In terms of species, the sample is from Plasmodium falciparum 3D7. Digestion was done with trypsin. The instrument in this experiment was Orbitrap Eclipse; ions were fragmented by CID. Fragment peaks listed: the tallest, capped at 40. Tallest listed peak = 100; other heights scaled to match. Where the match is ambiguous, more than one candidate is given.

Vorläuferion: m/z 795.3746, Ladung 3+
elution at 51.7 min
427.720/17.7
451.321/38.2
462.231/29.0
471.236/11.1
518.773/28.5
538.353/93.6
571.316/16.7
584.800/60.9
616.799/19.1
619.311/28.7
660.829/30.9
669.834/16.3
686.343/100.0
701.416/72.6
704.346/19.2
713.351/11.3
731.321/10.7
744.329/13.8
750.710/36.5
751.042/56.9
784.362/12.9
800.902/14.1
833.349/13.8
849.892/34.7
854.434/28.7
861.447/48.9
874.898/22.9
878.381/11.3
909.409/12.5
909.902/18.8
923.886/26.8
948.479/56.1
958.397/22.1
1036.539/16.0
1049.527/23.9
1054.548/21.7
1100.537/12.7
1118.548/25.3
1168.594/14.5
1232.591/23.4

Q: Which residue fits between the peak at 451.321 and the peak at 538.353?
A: Taking the difference yields 87.032, in agreement with serine (S), residue mass 87.032.

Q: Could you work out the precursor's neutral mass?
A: Neutral mass: 2383.102 Da; formula: (m/z − 1.00728) × 3.

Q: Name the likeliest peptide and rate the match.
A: [+304.2071]-EHDPASINS[+79.9663]TSC[+57.0215]YSK[+304.2071]
Confidence: confident
Other candidates: none found

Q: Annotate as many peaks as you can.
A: {"b5^2": 427.720, "y1": 451.321, "b6-H2O^2": 462.231, "b6^2": 471.236, "b7-H2O^2": 518.773, "y2": 538.353, "b2": 571.316, "b8^2": 584.800, "y8-H3PO4^2": 616.799, "b9-H3PO4^2": 619.311, "b10-H3PO4^2": 669.834, "b3": 686.343, "y3": 701.416, "b11-H3PO4^2": 713.351, "y12-H3PO4^2": 800.902, "b12-H2O^2": 833.349, "y12^2": 849.892, "b5": 854.434, "y4": 861.447, "b13-H3PO4^2": 874.898, "b13^2": 923.886, "y5": 948.479, "b14-H2O^2": 958.397, "b7-H2O": 1036.539, "y6": 1049.527, "b7": 1054.548, "y7-H3PO4": 1118.548, "b8": 1168.594, "y8-H3PO4": 1232.591}